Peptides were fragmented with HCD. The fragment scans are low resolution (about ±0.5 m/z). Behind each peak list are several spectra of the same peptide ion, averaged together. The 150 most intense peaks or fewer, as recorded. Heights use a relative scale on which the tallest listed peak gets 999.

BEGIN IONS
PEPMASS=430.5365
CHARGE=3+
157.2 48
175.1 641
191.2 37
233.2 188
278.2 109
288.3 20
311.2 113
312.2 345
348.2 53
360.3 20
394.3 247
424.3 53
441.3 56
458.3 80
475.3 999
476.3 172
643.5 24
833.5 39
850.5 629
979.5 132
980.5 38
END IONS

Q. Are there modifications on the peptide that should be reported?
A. No reportable modification.

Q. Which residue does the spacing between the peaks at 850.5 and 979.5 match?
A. A gap of 129.0 fits glutamate (E), residue mass 129.0.

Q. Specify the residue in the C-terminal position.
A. It is arginine (R).

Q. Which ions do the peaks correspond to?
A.
175.1: y1+
278.2: y6-H2O+++
311.2: b2+
312.2: y2+
458.3: y3-NH3+
475.3: y3+
476.3: y3+ isotope
833.5: y6-NH3+
850.5: y6+
979.5: y7+
980.5: y7+ isotope

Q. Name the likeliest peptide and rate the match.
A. {"YFEFLDYHR": "98%"}

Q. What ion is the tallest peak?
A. m/z 475.3, ion y3+, the last 3 residues (YHR), charge 1+.

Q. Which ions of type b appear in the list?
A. b2.

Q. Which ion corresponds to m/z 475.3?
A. The identity of the m/z 475.3 peak is y3+: the last 3 residues (YHR), charge 1+.